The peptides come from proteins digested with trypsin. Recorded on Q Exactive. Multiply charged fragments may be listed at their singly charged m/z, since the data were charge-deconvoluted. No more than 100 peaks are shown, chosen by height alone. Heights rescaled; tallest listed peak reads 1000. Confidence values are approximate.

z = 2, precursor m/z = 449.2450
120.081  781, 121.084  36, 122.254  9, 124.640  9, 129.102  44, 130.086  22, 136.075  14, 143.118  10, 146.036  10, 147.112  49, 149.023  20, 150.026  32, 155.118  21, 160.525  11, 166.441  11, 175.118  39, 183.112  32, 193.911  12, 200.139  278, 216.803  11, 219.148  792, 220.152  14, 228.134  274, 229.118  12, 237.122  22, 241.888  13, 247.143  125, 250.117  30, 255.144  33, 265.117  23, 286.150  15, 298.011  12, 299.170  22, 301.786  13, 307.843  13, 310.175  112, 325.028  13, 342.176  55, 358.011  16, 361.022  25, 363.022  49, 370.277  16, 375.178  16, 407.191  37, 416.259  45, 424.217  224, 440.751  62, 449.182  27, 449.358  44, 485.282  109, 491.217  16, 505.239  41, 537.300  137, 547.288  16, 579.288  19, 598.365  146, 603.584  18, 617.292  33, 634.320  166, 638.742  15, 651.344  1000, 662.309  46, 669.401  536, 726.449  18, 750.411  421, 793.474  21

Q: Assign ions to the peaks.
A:
y5: 651.344
a2: 219.148
imm F: 120.081
y6: 750.411
int(NL-CO): 200.139
int(NL): 228.134
y3: 424.217
y5-NH3: 634.320
y4: 537.300
b2: 247.143
y2: 310.175
int(NLN): 342.176
y1: 147.112
y1-H2O: 129.102
int(NLNY): 505.239
y3-NH3: 407.191
imm F 13C: 121.084
y1-NH3: 130.086
a2 13C: 220.152
imm Y: 136.075

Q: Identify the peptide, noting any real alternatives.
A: FVNLNYK (0.99)

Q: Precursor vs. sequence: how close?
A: Calculation gives m/z 449.2451, hence an error of -0.2 ppm.

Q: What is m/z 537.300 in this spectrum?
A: At m/z 537.300 the ion is y4, which denotes the last 4 residues (LNYK), charge 1+.

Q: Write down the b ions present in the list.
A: b2.